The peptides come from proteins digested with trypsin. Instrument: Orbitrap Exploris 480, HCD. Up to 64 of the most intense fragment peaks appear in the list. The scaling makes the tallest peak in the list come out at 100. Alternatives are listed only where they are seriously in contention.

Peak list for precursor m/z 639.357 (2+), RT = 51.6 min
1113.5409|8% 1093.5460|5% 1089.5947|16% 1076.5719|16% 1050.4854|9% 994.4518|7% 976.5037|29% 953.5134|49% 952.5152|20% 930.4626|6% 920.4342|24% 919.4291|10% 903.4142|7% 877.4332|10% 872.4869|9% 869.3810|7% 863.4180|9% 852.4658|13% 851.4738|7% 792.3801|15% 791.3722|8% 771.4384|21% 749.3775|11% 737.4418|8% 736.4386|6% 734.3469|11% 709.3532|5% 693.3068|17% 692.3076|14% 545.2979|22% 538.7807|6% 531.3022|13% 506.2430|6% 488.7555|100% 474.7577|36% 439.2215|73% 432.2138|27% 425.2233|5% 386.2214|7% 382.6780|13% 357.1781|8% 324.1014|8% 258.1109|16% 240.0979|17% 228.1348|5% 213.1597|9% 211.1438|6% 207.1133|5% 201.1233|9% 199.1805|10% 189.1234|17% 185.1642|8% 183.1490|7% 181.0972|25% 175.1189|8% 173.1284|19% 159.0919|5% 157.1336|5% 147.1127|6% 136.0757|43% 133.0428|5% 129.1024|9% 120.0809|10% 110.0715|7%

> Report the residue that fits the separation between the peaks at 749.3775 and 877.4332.
The distance between the peaks is 128.0557, which fits the residue mass of glutamine (Q), 128.0586.

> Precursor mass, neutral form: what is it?
The neutral mass is 1276.699 Da, from (m/z − 1.00728) × 2.

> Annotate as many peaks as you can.
- y2 +VA, 189.12
- b2 +LP, 211.14
- b6, 749.38
- b7 +Q, 877.43
- b7++, 439.22
- b8 +V, 976.50
- b8++, 488.76
- b9 +I, 1089.59
- b9++, 545.30
- a2, 183.15
- imm H, 110.07
- imm C(cam), 133.04

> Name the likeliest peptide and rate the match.
LPC(+57.02)QLHQVIVA (95%)

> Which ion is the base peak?
For m/z 488.7555, the assignment is b8++: the first 8 residues (LPCQLHQV), charge 2+.